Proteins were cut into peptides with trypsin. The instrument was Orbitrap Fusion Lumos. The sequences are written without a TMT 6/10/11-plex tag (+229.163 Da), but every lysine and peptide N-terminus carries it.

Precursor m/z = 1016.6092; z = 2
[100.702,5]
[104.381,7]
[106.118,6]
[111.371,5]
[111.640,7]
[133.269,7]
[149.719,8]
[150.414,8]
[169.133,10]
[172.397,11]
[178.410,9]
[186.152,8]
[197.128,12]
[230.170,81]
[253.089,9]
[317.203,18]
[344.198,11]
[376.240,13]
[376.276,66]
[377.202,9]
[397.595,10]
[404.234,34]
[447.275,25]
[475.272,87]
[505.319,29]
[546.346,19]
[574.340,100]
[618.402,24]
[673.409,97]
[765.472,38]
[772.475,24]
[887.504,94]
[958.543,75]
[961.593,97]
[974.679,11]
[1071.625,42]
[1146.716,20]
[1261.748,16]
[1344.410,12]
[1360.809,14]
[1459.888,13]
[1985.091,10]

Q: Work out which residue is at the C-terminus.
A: Lysine (K).

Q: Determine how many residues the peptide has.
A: A total of 15 residues.

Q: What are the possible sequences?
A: SSAVVVDAIPVFLEK
Estimated confidence: 99%

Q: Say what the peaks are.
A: [(169.133, "int PV-CO"), (197.128, "int PV"), (230.170, "whole tag"), (317.203, "b1"), (344.198, "int PVF"), (376.240, "a2"), (376.276, "y1"), (404.234, "b2"), (447.275, "a3"), (475.272, "b3"), (505.319, "y2"), (546.346, "a4"), (574.340, "b4"), (618.402, "y3"), (673.409, "b5"), (765.472, "y4"), (772.475, "b6"), (887.504, "b7"), (958.543, "b8"), (961.593, "y6"), (1071.625, "b9")]